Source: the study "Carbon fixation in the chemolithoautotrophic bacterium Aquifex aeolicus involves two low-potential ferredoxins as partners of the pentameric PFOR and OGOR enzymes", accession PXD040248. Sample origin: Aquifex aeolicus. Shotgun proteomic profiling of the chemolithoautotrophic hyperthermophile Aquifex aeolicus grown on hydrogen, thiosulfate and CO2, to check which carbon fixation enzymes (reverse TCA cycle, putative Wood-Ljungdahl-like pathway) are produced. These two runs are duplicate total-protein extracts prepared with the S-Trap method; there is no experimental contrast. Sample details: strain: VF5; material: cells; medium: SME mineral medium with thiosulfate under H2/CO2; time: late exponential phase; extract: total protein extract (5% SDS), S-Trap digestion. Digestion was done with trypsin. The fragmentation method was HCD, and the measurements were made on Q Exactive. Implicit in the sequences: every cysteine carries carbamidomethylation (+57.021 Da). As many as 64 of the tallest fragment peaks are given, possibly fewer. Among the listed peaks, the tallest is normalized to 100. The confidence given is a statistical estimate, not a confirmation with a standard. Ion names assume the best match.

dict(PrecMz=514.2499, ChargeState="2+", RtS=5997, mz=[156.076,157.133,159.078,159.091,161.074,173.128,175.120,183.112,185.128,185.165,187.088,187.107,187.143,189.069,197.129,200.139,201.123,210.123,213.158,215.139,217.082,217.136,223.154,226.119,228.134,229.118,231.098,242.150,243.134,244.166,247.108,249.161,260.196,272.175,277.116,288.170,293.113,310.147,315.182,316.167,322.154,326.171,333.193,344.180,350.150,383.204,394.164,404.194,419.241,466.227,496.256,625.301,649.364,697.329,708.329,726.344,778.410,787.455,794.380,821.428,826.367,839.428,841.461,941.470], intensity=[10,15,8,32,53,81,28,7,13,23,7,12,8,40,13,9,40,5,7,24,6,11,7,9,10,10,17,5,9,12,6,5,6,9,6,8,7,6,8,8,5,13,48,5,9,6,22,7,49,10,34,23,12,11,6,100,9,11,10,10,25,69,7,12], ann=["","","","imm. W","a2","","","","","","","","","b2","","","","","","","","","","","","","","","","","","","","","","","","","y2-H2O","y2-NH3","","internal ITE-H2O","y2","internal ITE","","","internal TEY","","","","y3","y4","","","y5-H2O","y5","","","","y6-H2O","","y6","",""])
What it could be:
#1 GMITEYWK [99%]
Mods: none | Precursor mass error: +0.8 ppm | Share of listed intensity explained: 42% | Bonds covered: 5 of 7 | Organism: Aquifex aeolicus | Residues whose order the peaks leave open: G1-M2, W7-K8